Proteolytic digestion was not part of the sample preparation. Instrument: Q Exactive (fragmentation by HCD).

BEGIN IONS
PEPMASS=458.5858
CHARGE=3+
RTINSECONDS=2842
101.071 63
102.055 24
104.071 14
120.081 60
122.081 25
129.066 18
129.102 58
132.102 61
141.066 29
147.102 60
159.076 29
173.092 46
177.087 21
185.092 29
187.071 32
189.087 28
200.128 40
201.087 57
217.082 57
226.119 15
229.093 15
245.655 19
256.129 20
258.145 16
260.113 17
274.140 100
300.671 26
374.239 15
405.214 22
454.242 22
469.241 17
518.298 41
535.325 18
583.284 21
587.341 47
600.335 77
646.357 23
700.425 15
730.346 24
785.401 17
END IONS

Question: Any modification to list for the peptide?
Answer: No, none to report.

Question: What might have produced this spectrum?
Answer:
- KEFIQQPENKL: almost certain

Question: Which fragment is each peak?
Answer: 101.071 -> imm. Q | 102.055 -> imm. E | 120.081 -> imm. F | 132.102 -> y_1 | 258.145 -> b_2 | 300.671 -> y_5^2+ | 374.239 -> y_3 | 405.214 -> b_3 | 469.241 -> internal PENK | 518.298 -> b_4 | 600.335 -> y_5 | 646.357 -> b_5

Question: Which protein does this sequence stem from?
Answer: Serine/threonine-protein kinase SMG1 (SMG1, Q96Q15), residues 173 to 183.

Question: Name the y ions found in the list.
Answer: y1, y3 and y5.